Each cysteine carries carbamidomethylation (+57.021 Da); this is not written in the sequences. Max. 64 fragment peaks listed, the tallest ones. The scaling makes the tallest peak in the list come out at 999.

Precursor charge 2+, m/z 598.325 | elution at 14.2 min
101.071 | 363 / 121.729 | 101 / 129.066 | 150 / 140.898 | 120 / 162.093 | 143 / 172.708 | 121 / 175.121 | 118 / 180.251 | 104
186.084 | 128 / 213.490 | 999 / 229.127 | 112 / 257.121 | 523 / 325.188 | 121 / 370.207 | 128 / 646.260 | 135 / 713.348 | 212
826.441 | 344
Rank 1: AGQLIAEGHATK
ID confidence: 90%
Precursor neutral mass: 1194.635 Da
Ion assignments: 101.071 -> a_2; 129.066 -> b_2; 229.127 -> a_3; 257.121 -> b_3; 370.207 -> b_4; 713.348 -> y_7; 826.441 -> y_8

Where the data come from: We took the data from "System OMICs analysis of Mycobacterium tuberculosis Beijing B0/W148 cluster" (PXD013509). Sample: Mycobacterium tuberculosis. Sample conditions: material: cells; medium: Middlebrook 7H9 with OADC; extract: whole-cell lysate, in-gel trypsin digest. Cleaved with trypsin. The instrument used was Q Exactive.